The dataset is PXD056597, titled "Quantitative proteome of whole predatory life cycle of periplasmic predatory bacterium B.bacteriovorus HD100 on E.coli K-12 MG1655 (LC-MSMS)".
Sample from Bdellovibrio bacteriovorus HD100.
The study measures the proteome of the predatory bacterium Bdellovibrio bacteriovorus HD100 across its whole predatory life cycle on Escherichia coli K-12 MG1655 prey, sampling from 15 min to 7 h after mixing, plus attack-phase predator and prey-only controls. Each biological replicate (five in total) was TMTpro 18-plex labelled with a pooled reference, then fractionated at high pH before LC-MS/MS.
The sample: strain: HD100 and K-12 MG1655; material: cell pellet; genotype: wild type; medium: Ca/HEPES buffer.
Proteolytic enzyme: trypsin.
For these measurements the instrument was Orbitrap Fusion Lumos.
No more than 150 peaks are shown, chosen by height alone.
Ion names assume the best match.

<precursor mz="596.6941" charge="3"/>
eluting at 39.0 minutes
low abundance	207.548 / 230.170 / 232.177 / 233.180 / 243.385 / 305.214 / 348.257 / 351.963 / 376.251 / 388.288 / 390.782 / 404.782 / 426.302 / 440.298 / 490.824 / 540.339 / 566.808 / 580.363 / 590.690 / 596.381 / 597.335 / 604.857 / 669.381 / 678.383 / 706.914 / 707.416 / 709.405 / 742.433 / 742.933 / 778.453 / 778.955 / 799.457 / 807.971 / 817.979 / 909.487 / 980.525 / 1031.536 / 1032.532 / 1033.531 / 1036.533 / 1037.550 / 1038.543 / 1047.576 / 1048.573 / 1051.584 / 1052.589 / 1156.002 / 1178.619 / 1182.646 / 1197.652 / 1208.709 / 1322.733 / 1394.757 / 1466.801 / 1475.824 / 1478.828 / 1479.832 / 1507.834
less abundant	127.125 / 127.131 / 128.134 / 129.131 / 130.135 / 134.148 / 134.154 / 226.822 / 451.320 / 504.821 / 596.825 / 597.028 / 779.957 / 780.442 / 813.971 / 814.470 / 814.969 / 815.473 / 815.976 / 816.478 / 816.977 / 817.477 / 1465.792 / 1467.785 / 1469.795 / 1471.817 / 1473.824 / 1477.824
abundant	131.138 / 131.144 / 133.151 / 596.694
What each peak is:
451.320  y1
580.363  y2
709.405  y3
780.442  y4
909.487  y5
980.525  y6
706.914  y7++
376.251  b1
404.782  b2++
440.298  b3++
504.821  b4++
540.339  b5++
1208.709  b6
604.857  b6++
669.381  b7++
348.257  a1
590.690  precursor-H2O+++
596.694  precursor+++
305.214  tag ion
127.125  reporter ion
127.131  reporter ion
128.134  reporter ion
129.131  reporter ion
130.135  reporter ion
131.138  reporter ion
131.144  reporter ion
133.151  reporter ion
134.148  reporter ion
134.154  reporter ion
597.028  precursor+++ iso1
707.416  y7++ iso1
Potential peptides:
* (tmtpro)-AK(tmtpro)AEAEEK(tmtpro)	0.99
Formula: C60[13C]21H137N13[15N]6O24
Theoretical neutral mass: 1787.0610 Da
Precursor mass error: -0.3 ppm
Bonds covered: 7 of 7
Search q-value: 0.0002
Protein match: FHA domain-containing protein (Bd0474, Q6MQJ2)
Location: 435-442
Neutral mass: 1787.060 Da